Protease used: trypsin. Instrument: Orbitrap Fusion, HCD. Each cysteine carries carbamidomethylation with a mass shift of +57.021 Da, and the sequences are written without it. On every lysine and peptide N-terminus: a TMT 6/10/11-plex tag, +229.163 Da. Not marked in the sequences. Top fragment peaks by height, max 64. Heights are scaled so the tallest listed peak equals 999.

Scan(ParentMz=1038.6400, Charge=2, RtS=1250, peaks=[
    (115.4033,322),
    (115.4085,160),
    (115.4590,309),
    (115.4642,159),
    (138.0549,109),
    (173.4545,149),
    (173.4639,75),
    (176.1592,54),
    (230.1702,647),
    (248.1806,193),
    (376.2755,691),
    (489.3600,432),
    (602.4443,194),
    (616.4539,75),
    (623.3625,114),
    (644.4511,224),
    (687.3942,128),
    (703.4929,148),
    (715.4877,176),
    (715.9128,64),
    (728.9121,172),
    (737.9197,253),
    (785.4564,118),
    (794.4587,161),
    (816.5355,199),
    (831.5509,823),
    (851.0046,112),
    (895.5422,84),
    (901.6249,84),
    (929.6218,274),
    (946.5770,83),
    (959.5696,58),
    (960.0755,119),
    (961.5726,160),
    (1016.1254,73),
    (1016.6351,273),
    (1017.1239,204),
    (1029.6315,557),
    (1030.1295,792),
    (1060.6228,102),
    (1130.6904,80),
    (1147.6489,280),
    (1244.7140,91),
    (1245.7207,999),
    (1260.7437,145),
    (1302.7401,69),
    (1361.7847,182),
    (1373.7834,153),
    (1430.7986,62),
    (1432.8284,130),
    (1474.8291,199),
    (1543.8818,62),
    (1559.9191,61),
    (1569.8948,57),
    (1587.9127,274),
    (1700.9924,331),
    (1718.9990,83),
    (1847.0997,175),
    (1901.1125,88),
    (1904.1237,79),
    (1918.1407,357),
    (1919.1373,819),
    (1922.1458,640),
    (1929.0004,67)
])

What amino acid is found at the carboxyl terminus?
K, lysine.

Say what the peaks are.
  376.2755 y1 +K
  489.3600 y2 +L
  602.4443 y3 +I
  703.4929 y4 +T
  831.5509 y6 +GA
  946.5770 y7 +D
  1060.6228 y8 +N
  1147.6489 y9 +S
  1260.7437 y10 +I
  1361.7847 y11 +T
  1432.8284 y12 +A
  895.5422 y13^2+ +K
  644.4511 b2 +GK
  715.4877 b3 +A
  816.5355 b4 +T
  929.6218 b5 +I
  1130.6904 b7 +SN
  1245.7207 b8 +D
  623.3625 b8^2+
  1302.7401 b9 +G
  1373.7834 b10 +A
  687.3942 b10^2+
  1474.8291 b11 +T
  737.9197 b11^2+
  1587.9127 b12 +I
  794.4587 b12^2+
  1700.9924 b13 +L
  851.0046 b13^2+
  728.9121 b11-H2O^2+
  1569.8948 b12-H2O
  785.4564 b12-H2O^2+
  616.4539 a2
  901.6249 a5
  1559.9191 a12
  1029.6315 p-H2O^2+
  1030.1295 p-NH3^2+
  230.1702 whole tag

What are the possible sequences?
GKATISNDGATILK
Assignment confidence: 99%

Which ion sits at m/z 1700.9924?
Peak m/z 1700.9924 -> b13: the first 13 residues (GKATISNDGATIL), charge 1+.

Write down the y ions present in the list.
y1, y2, y3, y4, y6, y7, y8, y9, y10, y11, y12 and y13.